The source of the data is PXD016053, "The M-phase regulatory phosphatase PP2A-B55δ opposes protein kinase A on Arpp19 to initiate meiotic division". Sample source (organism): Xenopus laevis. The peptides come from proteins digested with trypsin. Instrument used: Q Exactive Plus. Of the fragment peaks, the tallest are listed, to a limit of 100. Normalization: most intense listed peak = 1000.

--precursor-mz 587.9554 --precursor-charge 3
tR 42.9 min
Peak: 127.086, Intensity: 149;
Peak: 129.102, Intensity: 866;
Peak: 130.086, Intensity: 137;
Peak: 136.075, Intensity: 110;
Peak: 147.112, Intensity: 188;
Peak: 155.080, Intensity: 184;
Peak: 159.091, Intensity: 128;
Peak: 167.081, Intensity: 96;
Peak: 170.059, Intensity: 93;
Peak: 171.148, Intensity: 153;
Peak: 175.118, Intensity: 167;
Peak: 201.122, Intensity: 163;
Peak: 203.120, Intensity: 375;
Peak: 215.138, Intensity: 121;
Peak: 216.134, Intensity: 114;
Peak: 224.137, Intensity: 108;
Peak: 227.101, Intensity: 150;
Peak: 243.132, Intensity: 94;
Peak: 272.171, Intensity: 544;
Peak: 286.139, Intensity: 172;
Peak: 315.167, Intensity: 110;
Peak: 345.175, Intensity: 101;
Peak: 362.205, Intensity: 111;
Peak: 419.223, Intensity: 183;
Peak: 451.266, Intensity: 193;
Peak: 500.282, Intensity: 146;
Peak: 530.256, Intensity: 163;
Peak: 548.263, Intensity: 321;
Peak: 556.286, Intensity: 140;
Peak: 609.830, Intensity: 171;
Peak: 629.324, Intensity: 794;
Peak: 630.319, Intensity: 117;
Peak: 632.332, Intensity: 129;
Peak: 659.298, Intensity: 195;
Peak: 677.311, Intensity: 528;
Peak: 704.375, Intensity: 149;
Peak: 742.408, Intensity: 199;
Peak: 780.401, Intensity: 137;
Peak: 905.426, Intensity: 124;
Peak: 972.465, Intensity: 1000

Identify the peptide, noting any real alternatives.
#1 TRLEELDDLEEGSQK, confident

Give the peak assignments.
972.465,b8
129.102,y1-H2O
629.324,b5
677.311,y6
548.263,y5
742.408,b6
659.298,y6-H2O
147.112,y1
419.223,y4
530.256,y5-H2O
500.282,b4
130.086,y1-NH3
905.426,y8
215.138,int. LE-CO
362.205,y3
315.167,b5^2+
345.175,y3-NH3
243.132,int. LE

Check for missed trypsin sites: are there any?
1 missed: after R2.